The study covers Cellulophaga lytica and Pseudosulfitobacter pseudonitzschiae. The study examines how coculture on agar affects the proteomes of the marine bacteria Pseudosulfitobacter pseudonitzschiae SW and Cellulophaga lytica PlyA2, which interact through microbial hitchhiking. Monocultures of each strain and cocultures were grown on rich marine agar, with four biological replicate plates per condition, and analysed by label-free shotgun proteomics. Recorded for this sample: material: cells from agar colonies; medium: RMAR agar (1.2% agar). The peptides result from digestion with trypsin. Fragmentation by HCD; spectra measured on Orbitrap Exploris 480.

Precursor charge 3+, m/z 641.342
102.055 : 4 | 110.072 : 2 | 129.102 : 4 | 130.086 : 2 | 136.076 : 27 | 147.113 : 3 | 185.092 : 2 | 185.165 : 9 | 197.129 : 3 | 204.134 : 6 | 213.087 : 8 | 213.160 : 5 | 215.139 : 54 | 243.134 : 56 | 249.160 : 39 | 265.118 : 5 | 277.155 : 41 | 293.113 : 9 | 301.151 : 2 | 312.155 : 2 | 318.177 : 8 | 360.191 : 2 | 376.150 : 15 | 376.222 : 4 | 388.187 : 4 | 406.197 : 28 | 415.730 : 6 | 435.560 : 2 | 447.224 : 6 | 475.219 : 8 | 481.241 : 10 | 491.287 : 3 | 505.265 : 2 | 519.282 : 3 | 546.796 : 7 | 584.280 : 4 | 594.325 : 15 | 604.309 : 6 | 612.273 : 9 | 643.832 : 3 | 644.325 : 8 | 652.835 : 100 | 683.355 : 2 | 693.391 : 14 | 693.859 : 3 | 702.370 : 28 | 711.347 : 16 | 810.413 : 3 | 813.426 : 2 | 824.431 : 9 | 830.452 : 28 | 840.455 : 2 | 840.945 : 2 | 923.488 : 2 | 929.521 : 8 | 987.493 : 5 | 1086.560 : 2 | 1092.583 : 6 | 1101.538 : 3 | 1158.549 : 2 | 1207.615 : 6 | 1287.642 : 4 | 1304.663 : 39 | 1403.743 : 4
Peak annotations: 102.055 [immonium E] | 110.072 [immonium H] | 129.102 [y1-H2O] | 130.086 [y1-NH3] | 136.076 [immonium Y] | 147.113 [y1] | 185.092 [int. PD-CO] | 185.165 [int. IV-CO] | 197.129 [int. VP] | 204.134 [y2] | 213.087 [int. PD] | 213.160 [int. IV] | 215.139 [a2] | 243.134 [b2] | 249.160 [int. YI-CO] | 265.118 [int. EY-CO] | 277.155 [int. YI] | 293.113 [int. EY] | 301.151 [y3-NH3] | 312.155 [int. VPD] | 318.177 [y3] | 376.150 [int. PDY] | 376.222 [int. YIV] | 388.187 [b3-H2O] | 406.197 [b3] | 415.730 [y7++] | 475.219 [int. VPDY] | 481.241 [y4] | 491.287 [a4] | 505.265 [int. EYIV] | 519.282 [b4] | 546.796 [y9++] | 594.325 [y5] | 604.309 [y10++] | 643.832 [y11-H2O++] | 644.325 [y11-NH3++] | 652.835 [y11++] | 693.391 [y6] | 693.859 [y12-NH3++] | 702.370 [y12++] | 711.347 [int. PDYVHV] | 813.426 [y7-NH3] | 830.452 [y7] | 929.521 [y8] | 1207.615 [y10] | 1287.642 [y11-NH3] | 1304.663 [y11] | 1403.743 [y12]
Best candidate: LEYIVPDYVHVLYNGK, 0.99
Formula: C92H136N20O25
Calculated monoisotopic mass: 1920.9985 Da
Matched intensity: 92%
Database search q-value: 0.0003
Protein: FeS assembly ATPase SufC (Celly_1514, F0R9K6)
Residues: 208-223
Taxon: Cellulophaga lytica
Precursor neutral mass: 1921.004 Da
Order not shown by the fragments: L1-E2